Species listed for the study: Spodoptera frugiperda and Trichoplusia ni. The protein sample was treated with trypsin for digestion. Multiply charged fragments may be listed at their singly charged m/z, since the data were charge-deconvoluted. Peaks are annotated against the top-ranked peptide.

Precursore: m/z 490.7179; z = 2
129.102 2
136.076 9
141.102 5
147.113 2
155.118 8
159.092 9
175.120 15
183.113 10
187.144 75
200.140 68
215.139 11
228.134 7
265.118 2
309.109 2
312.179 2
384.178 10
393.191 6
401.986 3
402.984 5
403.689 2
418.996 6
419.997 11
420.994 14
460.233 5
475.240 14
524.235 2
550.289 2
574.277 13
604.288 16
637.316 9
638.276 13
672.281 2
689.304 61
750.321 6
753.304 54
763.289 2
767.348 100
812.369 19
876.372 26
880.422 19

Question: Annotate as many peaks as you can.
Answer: 175.12 is y1; 393.19 is y3; 524.24 is y4; 638.28 is y5; 753.30 is y6; 228.13 is b2; 460.23 is y4-CH4SO; 574.28 is y5-CH4SO; 689.30 is y6-CH4SO; 200.14 is a2

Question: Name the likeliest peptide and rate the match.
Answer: NIDNMAM[+15.9949]R (90%); alternatively NIDNM[+15.9949]AMR (5%)
The doubt is over which residue is modified.

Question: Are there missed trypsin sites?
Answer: None were missed.

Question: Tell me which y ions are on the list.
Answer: y1, y3, y4, y5 and y6.